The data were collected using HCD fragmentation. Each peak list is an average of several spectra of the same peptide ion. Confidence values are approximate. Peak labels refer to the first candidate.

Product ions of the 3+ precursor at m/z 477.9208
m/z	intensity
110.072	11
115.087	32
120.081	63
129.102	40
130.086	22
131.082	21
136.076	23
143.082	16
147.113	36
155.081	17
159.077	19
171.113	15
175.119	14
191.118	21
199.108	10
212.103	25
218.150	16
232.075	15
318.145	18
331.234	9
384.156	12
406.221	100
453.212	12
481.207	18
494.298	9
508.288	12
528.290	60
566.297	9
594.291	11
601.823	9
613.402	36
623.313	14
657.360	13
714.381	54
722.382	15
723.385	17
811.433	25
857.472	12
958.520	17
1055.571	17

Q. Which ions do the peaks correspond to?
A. 120.081 immonium F, 129.102 y1-H2O, 130.086 y1-NH3, 131.082 a2, 147.113 y1, 159.077 b2, 212.103 b3-H2O, 528.290 y9++, 601.823 y10++, 613.402 y5, 857.472 y7, 958.520 y8, 1055.571 y9

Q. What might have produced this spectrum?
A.
* ASAFPTEDPQKLK: 0.99

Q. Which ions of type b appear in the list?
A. b2.

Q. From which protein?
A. Uncharacterized oxidoreductase YciK (yciK, P31808), residues 203 to 215.